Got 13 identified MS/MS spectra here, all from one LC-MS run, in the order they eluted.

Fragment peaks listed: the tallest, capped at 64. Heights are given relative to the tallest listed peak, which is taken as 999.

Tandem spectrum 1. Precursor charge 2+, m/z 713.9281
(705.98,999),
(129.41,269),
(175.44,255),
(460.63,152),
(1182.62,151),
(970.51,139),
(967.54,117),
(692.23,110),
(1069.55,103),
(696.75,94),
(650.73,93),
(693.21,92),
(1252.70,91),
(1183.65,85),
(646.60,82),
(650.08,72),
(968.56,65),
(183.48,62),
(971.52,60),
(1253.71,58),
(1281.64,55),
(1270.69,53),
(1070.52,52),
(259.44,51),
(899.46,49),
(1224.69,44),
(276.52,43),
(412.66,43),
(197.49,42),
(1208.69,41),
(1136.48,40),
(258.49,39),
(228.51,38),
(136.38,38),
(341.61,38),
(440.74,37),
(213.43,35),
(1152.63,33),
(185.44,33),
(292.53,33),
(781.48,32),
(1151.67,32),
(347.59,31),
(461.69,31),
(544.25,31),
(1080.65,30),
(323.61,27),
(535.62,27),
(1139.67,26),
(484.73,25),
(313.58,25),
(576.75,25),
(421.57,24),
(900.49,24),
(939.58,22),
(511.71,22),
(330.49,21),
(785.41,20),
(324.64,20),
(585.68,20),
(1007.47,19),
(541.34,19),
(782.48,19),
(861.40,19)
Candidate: KVLVANRGEIATR (near certain)
PTMs: none
Calculated monoisotopic mass: 1425.8416 Da
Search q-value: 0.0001
Peak labels: 175.44 (y1), 228.51 (b2), 258.49 (y2-H2O), 259.44 (y2-NH3), 276.52 (y2), 330.49 (y3-NH3), 341.61 (b3), 347.59 (y3), 412.66 (a4), 460.63 (y4), 461.69 (y4 iso1), 511.71 (b5), 544.25 (y10²⁺), 646.60 (y6), 650.08 (y12²⁺), 967.54 (b9), 968.56 (b9 iso1), 1252.70 (b12), 1253.71 (b12 iso1)

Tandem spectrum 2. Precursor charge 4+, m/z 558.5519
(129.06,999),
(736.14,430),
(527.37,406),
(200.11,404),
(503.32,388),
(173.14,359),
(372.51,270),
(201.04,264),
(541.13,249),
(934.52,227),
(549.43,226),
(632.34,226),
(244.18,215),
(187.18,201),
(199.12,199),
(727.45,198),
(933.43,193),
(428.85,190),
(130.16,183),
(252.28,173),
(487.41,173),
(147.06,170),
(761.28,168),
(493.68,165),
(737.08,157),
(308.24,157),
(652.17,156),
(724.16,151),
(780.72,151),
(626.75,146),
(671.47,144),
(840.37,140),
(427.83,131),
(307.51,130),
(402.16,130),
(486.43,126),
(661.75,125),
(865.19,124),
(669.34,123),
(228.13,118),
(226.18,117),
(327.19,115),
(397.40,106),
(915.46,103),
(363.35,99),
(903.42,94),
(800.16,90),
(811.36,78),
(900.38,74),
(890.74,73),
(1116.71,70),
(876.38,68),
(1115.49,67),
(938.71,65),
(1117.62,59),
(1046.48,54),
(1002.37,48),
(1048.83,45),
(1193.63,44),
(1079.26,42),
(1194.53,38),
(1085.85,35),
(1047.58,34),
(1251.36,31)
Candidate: NLKPTKPMQFLGDEETVRK (near certain)
PTMs: none
Calculated monoisotopic mass: 2230.1780 Da
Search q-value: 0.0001
Peak labels: 129.06 (y1-H2O), 147.06 (y1), 200.11 (a2), 228.13 (b2), 252.28 (y4²⁺), 402.16 (y3), 503.32 (y4), 632.34 (y5), 661.75 (y11²⁺), 736.14 (b13²⁺), 761.28 (y6), 865.19 (b15²⁺), 876.38 (y7), 915.46 (b16²⁺ or y8-H2O), 933.43 (y8), 938.71 (y16²⁺), 1002.37 (y17²⁺), 1046.48 (y9), 1047.58 (y9 iso1), 1193.63 (y10), 1194.53 (y10 iso1)

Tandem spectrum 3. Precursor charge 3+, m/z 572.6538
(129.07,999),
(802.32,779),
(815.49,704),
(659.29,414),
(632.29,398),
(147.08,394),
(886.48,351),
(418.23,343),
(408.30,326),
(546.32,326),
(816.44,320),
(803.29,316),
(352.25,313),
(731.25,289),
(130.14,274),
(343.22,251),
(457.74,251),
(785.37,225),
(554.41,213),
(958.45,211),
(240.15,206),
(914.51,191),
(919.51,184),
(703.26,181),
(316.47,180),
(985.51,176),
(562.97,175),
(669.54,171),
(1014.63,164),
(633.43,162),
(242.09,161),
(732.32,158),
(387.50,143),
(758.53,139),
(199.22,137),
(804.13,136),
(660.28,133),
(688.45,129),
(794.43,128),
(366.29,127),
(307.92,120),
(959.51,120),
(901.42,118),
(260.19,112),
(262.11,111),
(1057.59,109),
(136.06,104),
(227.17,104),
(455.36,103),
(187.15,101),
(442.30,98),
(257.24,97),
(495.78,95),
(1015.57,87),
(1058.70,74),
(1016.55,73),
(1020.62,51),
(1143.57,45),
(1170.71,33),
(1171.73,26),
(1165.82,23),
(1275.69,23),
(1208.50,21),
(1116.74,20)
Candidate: DMRQTVAVGVIKGVDK (near certain)
PTMs: none
Calculated monoisotopic mass: 1714.9400 Da
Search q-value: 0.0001
Peak labels: 129.07 (y1-H2O), 147.08 (y1), 262.11 (y2), 343.22 (y3-H2O), 366.29 (b6²⁺), 408.30 (y8²⁺), 418.23 (y4), 442.30 (b8-H2O²⁺), 457.74 (y9²⁺), 546.32 (y5), 632.29 (b5), 633.43 (b5 iso1), 659.29 (y6), 660.28 (y6 iso1), 669.54 (b13-H2O²⁺), 731.25 (b6), 732.32 (b6 iso1), 758.53 (y7), 785.37 (b15²⁺ or b7-NH3), 802.32 (b7), 803.29 (b7 iso1), 815.49 (y8), 816.44 (y8 iso1), 901.42 (b8), 914.51 (y9), 958.45 (b9), 959.51 (b9 iso1), 985.51 (y10), 1057.59 (b10), 1058.70 (b10 iso1), 1170.71 (b11), 1171.73 (b11 iso1)

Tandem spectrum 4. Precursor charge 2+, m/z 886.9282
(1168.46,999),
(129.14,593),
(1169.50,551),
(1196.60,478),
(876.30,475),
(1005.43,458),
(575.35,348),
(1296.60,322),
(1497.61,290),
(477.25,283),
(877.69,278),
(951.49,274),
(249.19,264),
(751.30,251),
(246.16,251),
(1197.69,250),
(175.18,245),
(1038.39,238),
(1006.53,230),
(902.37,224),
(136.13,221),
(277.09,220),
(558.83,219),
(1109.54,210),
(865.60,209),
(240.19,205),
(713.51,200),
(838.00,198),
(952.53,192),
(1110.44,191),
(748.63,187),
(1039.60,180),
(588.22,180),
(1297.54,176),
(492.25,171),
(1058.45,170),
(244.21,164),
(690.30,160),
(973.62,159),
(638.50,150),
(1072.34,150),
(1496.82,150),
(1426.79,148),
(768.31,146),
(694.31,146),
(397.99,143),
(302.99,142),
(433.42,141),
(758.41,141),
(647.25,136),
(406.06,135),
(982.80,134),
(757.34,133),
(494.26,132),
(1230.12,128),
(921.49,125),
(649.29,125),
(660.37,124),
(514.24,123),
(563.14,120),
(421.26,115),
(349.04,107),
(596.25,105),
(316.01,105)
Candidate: YLAEKYEWDVTEAR (near certain)
PTMs: none
Calculated monoisotopic mass: 1771.8417 Da
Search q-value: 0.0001
Peak labels: 175.18 (y1), 246.16 (y2), 249.19 (a2), 277.09 (b2), 477.25 (b4), 575.35 (y5), 588.22 (b5-NH3), 649.29 (b10²⁺ or y10²⁺), 690.30 (y6), 713.51 (y11²⁺), 751.30 (b6-NH3), 768.31 (b6), 876.30 (y7), 1005.43 (y8), 1006.53 (y8 iso1), 1168.46 (y9), 1169.50 (y9 iso1), 1296.60 (y10), 1496.82 (y12)

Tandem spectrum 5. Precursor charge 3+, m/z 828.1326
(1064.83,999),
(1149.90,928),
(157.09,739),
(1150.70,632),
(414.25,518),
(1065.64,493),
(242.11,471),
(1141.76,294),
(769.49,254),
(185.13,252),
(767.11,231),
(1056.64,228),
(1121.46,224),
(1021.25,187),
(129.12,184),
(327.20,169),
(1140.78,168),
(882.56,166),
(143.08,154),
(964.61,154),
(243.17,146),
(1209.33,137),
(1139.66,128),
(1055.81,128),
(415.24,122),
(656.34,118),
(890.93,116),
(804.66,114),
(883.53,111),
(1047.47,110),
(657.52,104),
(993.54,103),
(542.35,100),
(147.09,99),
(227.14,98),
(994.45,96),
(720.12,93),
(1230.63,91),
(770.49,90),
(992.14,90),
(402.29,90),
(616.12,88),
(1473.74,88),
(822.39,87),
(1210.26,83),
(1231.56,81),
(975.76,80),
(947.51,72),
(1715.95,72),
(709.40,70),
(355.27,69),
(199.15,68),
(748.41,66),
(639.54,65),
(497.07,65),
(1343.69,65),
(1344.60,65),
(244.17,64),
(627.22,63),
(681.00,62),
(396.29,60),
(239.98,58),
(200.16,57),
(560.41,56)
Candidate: AIGISNFNREQIEQLLNKPGLK (near certain)
PTMs: none
Calculated monoisotopic mass: 2481.3704 Da
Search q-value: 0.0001
Peak labels: 129.12 (y1-H2O), 147.09 (y1), 157.09 (a2), 185.13 (b2), 242.11 (b3), 327.20 (a4), 355.27 (b4), 396.29 (y4-H2O), 414.25 (y4), 415.24 (y4 iso1), 542.35 (y5), 616.12 (b11²⁺), 627.22 (y11²⁺), 656.34 (y6), 681.00 (y17³⁺), 767.11 (y20³⁺), 769.49 (y7), 770.49 (y7 iso1), 804.66 (y21³⁺), 822.39 (precursor-H2O³⁺), 882.56 (y8), 883.53 (y8 iso1), 890.93 (y15²⁺), 993.54 (y9-NH3), 1021.25 (y17²⁺), 1055.81 (y18-H2O²⁺), 1064.83 (y18²⁺), 1121.46 (y19²⁺), 1139.66 (y10), 1140.78 (y20-H2O²⁺), 1149.90 (y20²⁺), 1230.63 (b11), 1231.56 (b11 iso1), 1343.69 (b12), 1344.60 (b12 iso1)

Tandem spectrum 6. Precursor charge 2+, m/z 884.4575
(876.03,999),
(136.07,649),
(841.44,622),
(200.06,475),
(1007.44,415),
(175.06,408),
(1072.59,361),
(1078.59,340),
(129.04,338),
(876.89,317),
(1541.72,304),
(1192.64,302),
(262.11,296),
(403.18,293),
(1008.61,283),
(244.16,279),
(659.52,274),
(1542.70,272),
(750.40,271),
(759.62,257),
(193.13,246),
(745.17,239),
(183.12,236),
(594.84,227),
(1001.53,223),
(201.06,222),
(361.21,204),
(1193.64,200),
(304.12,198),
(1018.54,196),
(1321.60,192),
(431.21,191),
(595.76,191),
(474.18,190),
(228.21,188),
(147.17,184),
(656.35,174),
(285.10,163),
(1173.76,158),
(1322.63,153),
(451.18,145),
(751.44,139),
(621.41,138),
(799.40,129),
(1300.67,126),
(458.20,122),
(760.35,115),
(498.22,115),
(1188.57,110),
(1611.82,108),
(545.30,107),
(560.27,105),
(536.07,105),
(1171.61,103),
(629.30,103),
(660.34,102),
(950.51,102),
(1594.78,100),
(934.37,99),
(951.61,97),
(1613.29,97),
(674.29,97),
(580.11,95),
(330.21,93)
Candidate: YSAEEVAMATVTALRR (very likely)
PTMs: none
Calculated monoisotopic mass: 1766.8985 Da
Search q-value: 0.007
Peak labels: 175.06 (y1), 304.12 (b3-H2O), 451.18 (b4), 498.22 (y4-NH3), 545.30 (y10²⁺), 580.11 (b5), 594.84 (y11²⁺), 659.52 (y12²⁺), 750.40 (b7), 751.44 (b7 iso1), 759.62 (y14²⁺), 799.40 (y7-NH3), 934.37 (b9-H2O), 1001.53 (y9-NH3), 1018.54 (y9), 1072.59 (y10-NH3), 1171.61 (y11-NH3), 1188.57 (y11), 1300.67 (y12-NH3)

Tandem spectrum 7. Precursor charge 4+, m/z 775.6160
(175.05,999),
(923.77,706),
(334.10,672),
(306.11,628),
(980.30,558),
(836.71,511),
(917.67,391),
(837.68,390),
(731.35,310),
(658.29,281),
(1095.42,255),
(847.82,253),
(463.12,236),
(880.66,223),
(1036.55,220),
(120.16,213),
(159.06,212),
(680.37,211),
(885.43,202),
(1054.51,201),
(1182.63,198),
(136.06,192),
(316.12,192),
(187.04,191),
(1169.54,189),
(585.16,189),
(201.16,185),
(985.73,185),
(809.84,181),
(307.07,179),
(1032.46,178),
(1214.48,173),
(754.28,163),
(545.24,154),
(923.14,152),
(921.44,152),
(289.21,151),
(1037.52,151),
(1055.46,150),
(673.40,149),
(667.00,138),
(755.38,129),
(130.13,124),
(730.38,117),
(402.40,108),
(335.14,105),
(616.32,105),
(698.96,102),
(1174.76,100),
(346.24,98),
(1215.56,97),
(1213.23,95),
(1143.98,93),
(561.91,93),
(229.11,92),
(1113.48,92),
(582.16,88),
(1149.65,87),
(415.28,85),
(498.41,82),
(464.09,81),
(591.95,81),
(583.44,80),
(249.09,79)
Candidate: FWEVISDEHGIDPTGAYQGDSHLQLER (near certain)
PTMs: none
Calculated monoisotopic mass: 3098.4370 Da
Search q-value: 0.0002
Peak labels: 136.06 (imm Y), 159.06 (imm W), 175.05 (y1), 306.11 (a2), 316.12 (b2-H2O), 334.10 (b2), 463.12 (b3), 464.09 (b3 iso1), 545.24 (y4), 591.95 (y10²⁺ or b10-H2O²⁺), 658.29 (y5), 673.40 (y11²⁺), 698.96 (y19³⁺), 754.28 (b13-H2O²⁺), 836.71 (y15²⁺), 1054.51 (y9), 1055.46 (y9 iso1), 1143.98 (b21-H2O²⁺), 1169.54 (y21²⁺), 1182.63 (y10), 1213.23 (y22²⁺)

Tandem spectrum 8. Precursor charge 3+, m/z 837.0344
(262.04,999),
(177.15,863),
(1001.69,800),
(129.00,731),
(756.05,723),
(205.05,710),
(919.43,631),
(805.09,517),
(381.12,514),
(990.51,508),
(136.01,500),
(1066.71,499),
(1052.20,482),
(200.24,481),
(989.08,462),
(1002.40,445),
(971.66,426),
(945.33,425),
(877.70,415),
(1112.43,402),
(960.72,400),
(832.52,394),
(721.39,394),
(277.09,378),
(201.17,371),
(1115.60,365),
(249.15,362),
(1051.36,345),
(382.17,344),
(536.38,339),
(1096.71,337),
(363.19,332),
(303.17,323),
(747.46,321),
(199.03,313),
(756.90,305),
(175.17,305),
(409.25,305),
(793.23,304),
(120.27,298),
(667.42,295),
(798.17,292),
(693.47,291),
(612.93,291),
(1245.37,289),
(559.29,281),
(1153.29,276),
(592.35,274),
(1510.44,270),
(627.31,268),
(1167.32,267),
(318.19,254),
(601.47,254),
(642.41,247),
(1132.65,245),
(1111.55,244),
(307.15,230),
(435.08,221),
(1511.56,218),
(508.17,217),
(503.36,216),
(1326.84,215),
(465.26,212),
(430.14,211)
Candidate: GFGFVTFENPDDAKDAMMAM[Oxidation]NGK (near certain)
PTMs: oxidation on M20
Calculated monoisotopic mass: 2508.0760 Da
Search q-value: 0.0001
Peak labels: 120.27 (imm F), 129.00 (y1-H2O), 177.15 (a2), 205.05 (b2), 262.04 (b3), 318.19 (y3), 409.25 (b4), 435.08 (y8²⁺), 465.26 (y4), 508.17 (b5), 536.38 (y5), 592.35 (y11²⁺), 667.42 (y6), 756.05 (y14²⁺), 798.17 (y7), 877.70 (y16²⁺), 1001.69 (y18²⁺), 1051.36 (y19²⁺), 1096.71 (b20²⁺), 1112.43 (y10), 1153.29 (y21²⁺ or b21²⁺), 1510.44 (y14), 1511.56 (y14 iso1)

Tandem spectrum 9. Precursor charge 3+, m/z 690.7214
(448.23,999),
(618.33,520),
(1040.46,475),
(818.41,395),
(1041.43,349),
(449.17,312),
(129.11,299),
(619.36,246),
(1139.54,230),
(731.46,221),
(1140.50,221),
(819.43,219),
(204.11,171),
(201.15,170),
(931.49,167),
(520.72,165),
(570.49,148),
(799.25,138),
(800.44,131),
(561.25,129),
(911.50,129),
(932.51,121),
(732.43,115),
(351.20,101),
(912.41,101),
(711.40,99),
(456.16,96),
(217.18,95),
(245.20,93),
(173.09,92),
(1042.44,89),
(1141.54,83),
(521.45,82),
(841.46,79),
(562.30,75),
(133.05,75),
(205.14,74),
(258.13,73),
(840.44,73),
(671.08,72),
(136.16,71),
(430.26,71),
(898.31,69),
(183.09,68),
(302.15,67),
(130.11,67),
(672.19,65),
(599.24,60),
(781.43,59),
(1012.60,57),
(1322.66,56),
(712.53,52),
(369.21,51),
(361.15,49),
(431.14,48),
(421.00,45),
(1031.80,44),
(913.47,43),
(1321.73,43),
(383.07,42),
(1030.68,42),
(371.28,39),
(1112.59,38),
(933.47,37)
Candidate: KLPGDVTEAEVISLGLPFGK (near certain)
PTMs: none
Calculated monoisotopic mass: 2069.1409 Da
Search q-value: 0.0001
Peak labels: 129.11 (y1-H2O), 204.11 (y2), 351.20 (y3), 430.26 (y4-H2O), 448.23 (y4), 449.17 (y4 iso1), 456.16 (b9²⁺), 520.72 (b10²⁺), 561.25 (y5), 570.49 (b11²⁺), 618.33 (y6), 619.36 (y6 iso1), 711.40 (b7), 712.53 (b7 iso1), 731.46 (y7), 732.43 (y7 iso1), 818.41 (y8), 819.43 (y8 iso1), 840.44 (b8), 911.50 (b9), 931.49 (y9), 932.51 (y9 iso1), 1012.60 (y10-H2O), 1030.68 (y10), 1040.46 (b10), 1041.43 (b10 iso1), 1139.54 (b11), 1321.73 (b13-H2O), 1322.66 (b13-NH3)

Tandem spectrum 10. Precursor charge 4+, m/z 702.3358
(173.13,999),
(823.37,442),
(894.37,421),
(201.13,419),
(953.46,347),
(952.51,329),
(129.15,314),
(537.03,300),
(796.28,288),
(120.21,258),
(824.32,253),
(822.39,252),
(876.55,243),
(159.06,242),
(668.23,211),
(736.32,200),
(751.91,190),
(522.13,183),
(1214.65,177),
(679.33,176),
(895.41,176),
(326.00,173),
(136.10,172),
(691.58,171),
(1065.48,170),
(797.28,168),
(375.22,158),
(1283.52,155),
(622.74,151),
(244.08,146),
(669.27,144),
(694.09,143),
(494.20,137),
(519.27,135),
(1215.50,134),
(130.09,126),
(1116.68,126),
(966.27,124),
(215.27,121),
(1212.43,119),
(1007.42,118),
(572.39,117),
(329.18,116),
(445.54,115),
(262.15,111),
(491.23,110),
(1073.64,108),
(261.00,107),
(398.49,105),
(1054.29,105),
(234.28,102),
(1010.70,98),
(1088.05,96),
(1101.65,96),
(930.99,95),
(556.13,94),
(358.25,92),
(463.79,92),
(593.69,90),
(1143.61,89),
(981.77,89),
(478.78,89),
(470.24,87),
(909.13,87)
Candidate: HDNSTLQFEAAWALTNIASGTSDQTK (very likely)
PTMs: none
Calculated monoisotopic mass: 2805.3206 Da
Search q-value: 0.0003
Peak labels: 129.15 (y1-H2O), 159.06 (imm W), 491.23 (y4), 537.03 (b9²⁺), 572.39 (b10²⁺), 668.23 (b6), 679.33 (y6), 736.32 (y7), 796.28 (b7), 797.28 (b7 iso1), 823.37 (y8), 824.32 (y8 iso1), 894.37 (y9), 895.41 (y9 iso1), 1007.42 (y10), 1143.61 (b10), 1214.65 (b11), 1215.50 (b11 iso1)

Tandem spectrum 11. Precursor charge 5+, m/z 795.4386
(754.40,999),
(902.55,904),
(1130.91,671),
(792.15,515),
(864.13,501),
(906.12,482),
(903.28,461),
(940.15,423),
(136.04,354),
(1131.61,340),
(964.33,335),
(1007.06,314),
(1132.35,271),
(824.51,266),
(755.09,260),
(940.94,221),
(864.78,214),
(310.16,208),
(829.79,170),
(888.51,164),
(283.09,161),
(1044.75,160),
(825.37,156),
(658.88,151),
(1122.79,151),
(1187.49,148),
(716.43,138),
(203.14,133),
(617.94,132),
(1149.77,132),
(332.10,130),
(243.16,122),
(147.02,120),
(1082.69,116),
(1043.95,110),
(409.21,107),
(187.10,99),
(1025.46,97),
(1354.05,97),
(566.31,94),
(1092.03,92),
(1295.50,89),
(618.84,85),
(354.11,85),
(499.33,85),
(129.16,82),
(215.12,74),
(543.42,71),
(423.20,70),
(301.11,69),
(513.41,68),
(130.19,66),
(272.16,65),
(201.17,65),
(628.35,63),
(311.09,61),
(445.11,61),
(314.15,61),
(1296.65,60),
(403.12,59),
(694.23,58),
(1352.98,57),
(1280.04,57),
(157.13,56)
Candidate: EGNASGITLLEALDCIIPPQRPTNKPLRLPLQDVYK (very likely)
PTMs: none
Calculated monoisotopic mass: 3972.1507 Da
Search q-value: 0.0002
Peak labels: 129.16 (y1-H2O), 136.04 (imm Y), 147.02 (y1), 187.10 (b2), 283.09 (b3-H2O), 301.11 (b3), 310.16 (y2), 354.11 (b4-H2O), 409.21 (y3), 543.42 (b11²⁺), 566.31 (y9²⁺), 754.40 (y19³⁺), 829.79 (y21³⁺), 864.13 (y22³⁺), 902.55 (y23³⁺), 906.12 (b18²⁺), 940.15 (y24³⁺), 1130.91 (y19²⁺), 1131.61 (y9), 1187.49 (y20²⁺), 1295.50 (y22²⁺), 1352.98 (y23²⁺)

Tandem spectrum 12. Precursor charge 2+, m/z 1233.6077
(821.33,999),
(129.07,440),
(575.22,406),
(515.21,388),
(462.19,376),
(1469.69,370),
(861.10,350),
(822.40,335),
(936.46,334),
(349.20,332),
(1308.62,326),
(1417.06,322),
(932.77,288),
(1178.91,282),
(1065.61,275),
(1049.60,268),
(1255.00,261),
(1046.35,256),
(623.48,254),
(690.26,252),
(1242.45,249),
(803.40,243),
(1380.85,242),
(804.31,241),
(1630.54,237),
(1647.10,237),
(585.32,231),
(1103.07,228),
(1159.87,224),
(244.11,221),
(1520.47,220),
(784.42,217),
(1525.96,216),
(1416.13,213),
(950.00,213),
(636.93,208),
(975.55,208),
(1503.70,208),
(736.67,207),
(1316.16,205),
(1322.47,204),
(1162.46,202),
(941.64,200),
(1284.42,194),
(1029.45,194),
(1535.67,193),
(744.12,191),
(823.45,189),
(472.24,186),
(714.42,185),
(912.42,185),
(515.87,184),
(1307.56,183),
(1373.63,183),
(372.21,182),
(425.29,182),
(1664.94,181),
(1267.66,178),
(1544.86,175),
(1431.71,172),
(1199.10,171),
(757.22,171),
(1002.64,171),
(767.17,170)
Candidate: AFKDIDIENLEELDPDFIMAK (near certain)
PTMs: none
Calculated monoisotopic mass: 2465.2036 Da
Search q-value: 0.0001
Peak labels: 129.07 (y1-H2O), 349.20 (y3), 462.19 (y4 or b4), 575.22 (b5), 690.26 (b6), 803.40 (b7), 821.33 (y7), 822.40 (y7 iso1), 936.46 (y8), 1029.45 (b9-NH3), 1046.35 (b9), 1049.60 (y9), 1307.56 (y11)

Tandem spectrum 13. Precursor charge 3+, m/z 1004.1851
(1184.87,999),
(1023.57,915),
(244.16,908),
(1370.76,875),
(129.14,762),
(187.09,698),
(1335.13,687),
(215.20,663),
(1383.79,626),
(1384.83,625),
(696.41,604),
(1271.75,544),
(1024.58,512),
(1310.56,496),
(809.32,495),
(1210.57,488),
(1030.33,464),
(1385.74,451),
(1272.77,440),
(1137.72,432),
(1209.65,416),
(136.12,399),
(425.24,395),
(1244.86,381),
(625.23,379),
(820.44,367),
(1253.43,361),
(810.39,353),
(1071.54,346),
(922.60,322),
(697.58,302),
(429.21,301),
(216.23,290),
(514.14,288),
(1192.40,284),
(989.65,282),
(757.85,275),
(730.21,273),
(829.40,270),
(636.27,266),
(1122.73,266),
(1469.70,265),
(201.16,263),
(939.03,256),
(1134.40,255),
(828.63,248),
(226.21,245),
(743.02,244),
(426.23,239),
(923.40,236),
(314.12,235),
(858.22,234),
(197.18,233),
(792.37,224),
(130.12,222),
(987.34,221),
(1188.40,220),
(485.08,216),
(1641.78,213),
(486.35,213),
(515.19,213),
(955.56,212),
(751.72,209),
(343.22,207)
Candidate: TLVDIAKSQDAEVGDGTTSVTLLAAEFMK (near certain)
PTMs: none
Calculated monoisotopic mass: 3009.5216 Da
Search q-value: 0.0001
Peak labels: 129.14 (y1-H2O), 187.09 (a2), 197.18 (b2-H2O), 215.20 (b2), 314.12 (b3), 425.24 (y3), 429.21 (b4), 625.23 (y5), 636.27 (b12²⁺), 696.41 (y6), 697.58 (y6 iso1), 792.37 (y7-NH3 or y15²⁺), 809.32 (y7), 828.63 (b8), 922.60 (y8), 923.40 (y8 iso1), 1023.57 (y9), 1024.58 (y9 iso1), 1071.54 (b10), 1122.73 (y10), 1184.87 (b24-H2O²⁺), 1209.65 (y11), 1271.75 (b12), 1272.77 (b12 iso1), 1310.56 (y12), 1370.76 (b13)

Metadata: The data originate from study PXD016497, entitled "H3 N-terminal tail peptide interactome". Species: Xenopus laevis. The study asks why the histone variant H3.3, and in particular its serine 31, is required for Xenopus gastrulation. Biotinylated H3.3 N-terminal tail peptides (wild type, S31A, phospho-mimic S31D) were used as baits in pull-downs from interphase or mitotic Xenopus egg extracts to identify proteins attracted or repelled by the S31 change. Experimental condition: material: egg extract; extract: biotinylated H3.3 N-terminal tail peptide pull-down, streptavidin beads. Proteolysis was carried out with trypsin. Precursors were fragmented using HCD; instrument: Orbitrap Fusion. Expect fragment mass errors of up to 0.5 m/z.